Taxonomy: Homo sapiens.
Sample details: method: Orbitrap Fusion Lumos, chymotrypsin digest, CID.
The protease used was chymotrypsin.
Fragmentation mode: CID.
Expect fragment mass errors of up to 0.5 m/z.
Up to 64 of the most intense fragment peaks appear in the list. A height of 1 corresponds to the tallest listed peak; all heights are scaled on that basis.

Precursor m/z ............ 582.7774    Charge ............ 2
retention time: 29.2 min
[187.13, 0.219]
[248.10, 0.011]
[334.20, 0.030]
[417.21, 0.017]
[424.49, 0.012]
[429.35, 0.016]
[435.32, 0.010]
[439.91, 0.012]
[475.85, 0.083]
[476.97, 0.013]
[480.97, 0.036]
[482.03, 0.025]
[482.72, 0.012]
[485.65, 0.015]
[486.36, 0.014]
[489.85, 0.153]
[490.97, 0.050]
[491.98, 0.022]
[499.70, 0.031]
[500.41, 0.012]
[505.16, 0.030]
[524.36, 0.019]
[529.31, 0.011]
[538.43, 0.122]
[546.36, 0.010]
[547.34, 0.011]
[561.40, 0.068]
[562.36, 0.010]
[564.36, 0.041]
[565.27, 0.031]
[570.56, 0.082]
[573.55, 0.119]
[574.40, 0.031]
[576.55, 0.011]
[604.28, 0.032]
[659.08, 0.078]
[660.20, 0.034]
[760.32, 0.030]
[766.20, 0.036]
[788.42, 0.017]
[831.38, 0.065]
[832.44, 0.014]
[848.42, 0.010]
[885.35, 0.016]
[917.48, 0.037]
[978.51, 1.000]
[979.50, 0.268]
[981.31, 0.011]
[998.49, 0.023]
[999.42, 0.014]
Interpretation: SC[Carbamidomethyl]EQVRAFPA
Estimated confidence: confident, 99%
Theoretical neutral mass: 1163.5393 Da
Bonds covered: 7 of 9
From protein: Monocyte differentiation antigen CD14 (CD14, P08571)
Location: 186-195
Neutral mass: 1163.540 Da
Peptide ends: one end was not made by the enzyme
Order not fixed by the main ion series: S1-C2, E3-Q4
Assignments:
mz,ion
187.13,y2
334.20,y3
561.40,y5
917.48,y8
505.16,b4
604.28,b5
760.32,b6
831.38,b7
978.51,b8
489.85,b8++
538.43,b9++
573.55,precursor-H2O++
562.36,y5 13C
832.44,b7 13C
979.50,b8 13C